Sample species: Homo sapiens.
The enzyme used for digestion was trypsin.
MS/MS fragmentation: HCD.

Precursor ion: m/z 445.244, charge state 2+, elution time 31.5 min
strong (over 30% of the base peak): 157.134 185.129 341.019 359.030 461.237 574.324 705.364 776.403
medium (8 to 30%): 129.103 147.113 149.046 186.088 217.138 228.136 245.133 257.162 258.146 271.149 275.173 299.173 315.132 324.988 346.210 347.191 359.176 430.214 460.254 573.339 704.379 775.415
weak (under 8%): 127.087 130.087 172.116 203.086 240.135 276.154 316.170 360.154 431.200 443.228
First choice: LAMLN(+0.98)AQK
Est. probability: 98%
Mods: deamidation on N5
Taxon: Homo sapiens
Observed mass: 888.473 Da
Stretches of unproven order: none
Matched peaks:
129.10	y1-H2O+
130.09	y1-NH3+
147.11	y1+
157.13	a2+
185.13	b2+
203.09	internal AM
217.14	internal ML-CO
245.13	internal ML
257.16	y2-H2O+
258.15	y2-NH3+
275.17	y2+
315.13	internal N(+0.98)AQ
316.17	b3+
346.21	y3+
431.20	internal AMLN(+0.98)
443.23	y4-H2O+
461.24	y4+
574.32	y5+
705.36	y6+
776.40	y7+